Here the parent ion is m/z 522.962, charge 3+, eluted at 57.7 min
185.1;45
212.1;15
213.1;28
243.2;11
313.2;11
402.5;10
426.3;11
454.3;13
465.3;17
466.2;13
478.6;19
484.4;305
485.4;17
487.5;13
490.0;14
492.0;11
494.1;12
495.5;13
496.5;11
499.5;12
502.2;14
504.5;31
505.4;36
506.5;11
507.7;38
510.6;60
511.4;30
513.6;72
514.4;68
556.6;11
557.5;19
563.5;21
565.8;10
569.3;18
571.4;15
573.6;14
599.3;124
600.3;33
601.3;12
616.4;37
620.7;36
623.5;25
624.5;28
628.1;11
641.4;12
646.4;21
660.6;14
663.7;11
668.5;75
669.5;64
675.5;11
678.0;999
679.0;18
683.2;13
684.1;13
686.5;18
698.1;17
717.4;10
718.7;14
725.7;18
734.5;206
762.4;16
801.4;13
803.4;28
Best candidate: VIDK(+8)LTNENYTIK(+8)
P(correct): 0.80
Close rivals: nothing close
What each peak is:
213.1,b2
646.4,y5
678.0,y11^2
734.5,y12^2

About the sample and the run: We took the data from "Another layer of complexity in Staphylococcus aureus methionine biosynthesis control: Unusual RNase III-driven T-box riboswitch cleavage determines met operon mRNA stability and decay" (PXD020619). Source organism: Staphylococcus aureus subsp. aureus str. Newman. Peptides were generated by digestion with trypsin. Acquired with CID fragmentation. MS2 resolution: low (0.5 m/z tolerance).